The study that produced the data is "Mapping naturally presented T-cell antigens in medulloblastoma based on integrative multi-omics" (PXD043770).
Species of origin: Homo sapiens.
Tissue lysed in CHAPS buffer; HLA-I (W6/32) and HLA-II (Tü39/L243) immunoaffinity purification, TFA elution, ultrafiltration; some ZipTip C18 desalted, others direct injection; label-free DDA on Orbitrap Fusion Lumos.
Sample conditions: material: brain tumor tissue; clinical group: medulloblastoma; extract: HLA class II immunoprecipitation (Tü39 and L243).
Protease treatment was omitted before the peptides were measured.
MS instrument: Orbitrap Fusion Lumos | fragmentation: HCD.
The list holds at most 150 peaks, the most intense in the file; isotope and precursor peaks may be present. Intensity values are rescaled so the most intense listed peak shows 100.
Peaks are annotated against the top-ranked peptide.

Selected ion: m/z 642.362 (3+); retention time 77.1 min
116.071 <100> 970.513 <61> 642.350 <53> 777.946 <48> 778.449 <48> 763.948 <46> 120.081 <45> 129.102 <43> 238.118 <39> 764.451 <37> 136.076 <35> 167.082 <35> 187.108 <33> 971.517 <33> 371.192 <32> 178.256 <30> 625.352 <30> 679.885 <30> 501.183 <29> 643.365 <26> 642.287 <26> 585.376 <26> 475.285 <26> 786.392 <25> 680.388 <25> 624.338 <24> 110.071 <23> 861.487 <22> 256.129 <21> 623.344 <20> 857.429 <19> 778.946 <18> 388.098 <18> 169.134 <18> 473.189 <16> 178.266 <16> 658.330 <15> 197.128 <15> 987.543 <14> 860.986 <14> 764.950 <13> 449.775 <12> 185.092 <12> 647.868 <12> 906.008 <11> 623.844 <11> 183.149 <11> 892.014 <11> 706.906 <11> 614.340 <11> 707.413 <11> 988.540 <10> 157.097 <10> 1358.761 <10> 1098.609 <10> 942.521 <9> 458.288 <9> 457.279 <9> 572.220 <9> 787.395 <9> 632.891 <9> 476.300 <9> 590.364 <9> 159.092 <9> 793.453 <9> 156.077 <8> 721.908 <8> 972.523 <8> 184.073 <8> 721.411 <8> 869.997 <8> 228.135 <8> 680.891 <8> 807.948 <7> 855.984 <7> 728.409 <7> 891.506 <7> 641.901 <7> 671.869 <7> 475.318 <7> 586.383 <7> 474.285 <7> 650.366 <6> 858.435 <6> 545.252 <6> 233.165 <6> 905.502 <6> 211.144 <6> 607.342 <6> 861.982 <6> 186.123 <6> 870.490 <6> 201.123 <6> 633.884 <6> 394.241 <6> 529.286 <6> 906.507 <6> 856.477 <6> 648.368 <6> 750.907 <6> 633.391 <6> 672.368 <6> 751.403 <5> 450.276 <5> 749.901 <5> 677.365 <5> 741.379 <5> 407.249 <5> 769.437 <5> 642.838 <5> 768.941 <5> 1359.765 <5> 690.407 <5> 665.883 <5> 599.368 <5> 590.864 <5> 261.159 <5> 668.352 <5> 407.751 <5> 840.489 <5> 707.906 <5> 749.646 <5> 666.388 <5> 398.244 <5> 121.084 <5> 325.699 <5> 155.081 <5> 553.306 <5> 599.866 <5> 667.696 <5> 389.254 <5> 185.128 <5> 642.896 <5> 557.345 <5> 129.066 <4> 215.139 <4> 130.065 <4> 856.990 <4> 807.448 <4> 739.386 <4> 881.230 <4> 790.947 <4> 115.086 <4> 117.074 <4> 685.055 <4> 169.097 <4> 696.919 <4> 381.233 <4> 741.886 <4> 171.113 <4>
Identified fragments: y1+ +P 116.07; y2+ +A 187.11; y4+ +PS 371.19; b4+ 545.25; b5+ +L 658.33; b6+ +Q 786.39; b7+ +A 857.43; b8+ +L 970.51; b9+ +K 1098.61; b10++ +F 623.34; b11+ +L 1358.76; b11++ 679.89; b12++ +P 728.41; b13++ +V 777.95; b16++ +PSA 905.50; y2-H2O+ 169.10; y3-H2O+ 256.13; b10-H2O++ 614.34; b13-H2O++ 768.94; b15-H2O++ 860.99; a8+ 942.52; internal-LKF 389.25; internal-FLPV 457.28; imm(F) 120.08; y1+ isotope 117.07; imm(F) isotope 121.08; b10++ isotope 623.84; b11++ isotope 680.39; b11++ 2nd isotope 680.89; b13-H2O++ isotope 769.44; b13++ isotope 778.45; b13++ 2nd isotope 778.95; b6+ isotope 787.40; b7+ isotope 858.44; b15-H2O++ isotope 861.49; b15-H2O++ 2nd isotope 861.98; b16++ isotope 906.01; b16++ 2nd isotope 906.51; b8+ isotope 971.52; b8+ 2nd isotope 972.52; b11+ isotope 1359.77
Proposed peptide: ERQMLQALKFLPVPSAP (0.99)
Monoisotopic mass: 1924.0604 Da
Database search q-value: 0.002
Taxon: Homo sapiens
Precursor neutral mass: 1924.064 Da